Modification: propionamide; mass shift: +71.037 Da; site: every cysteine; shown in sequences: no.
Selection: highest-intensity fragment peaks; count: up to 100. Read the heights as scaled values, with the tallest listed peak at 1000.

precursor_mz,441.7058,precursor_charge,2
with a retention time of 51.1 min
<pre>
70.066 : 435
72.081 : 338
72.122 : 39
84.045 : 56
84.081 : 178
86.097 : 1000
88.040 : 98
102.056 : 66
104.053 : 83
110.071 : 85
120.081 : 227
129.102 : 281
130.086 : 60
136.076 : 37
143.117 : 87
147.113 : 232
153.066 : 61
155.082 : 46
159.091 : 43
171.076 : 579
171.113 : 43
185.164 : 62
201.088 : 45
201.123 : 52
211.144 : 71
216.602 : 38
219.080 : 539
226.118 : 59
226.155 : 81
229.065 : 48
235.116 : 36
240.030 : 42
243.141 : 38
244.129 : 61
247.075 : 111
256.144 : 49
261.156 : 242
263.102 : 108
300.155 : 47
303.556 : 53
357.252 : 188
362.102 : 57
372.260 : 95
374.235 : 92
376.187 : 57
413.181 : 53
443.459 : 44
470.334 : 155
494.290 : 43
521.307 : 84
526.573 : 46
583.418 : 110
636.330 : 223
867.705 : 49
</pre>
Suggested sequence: DMDFLNK, probability 99%
Mods: none | Precursor mass error: +2.0 ppm | Cleavages seen: 5 of 6 | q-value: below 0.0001 | Precursor neutral mass: 881.397 Da
Ion assignments: 147.113 -> y1; 261.156 -> y2; 374.235 -> y3; 521.307 -> y4; 636.330 -> y5; 247.075 -> b2; 362.102 -> b3; 129.102 -> y1-H2O; 130.086 -> y1-NH3; 244.129 -> y2-NH3; 229.065 -> b2-H2O; 88.040 -> a1; 219.080 -> a2; 263.102 -> int. DF; 376.187 -> int. DFL; 84.081 -> imm K-NH3; 86.097 -> imm L/I; 104.053 -> imm M; 120.081 -> imm F
Likely also present: EAVILPIK (2+, m/z 441.79): 201.088 -> b2; 300.155 -> b3; 357.252 -> y3; 470.334 -> y4; 583.418 -> y5

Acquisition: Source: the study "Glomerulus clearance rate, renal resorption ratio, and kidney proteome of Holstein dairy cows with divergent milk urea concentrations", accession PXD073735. Species: Bos taurus. Sample conditions: strain: German Holstein; material: kidney cortex and medulla; medium: total mixed ration, 15% crude protein. Proteolytic enzyme: trypsin. Instrument of acquisition: Q Exactive HF.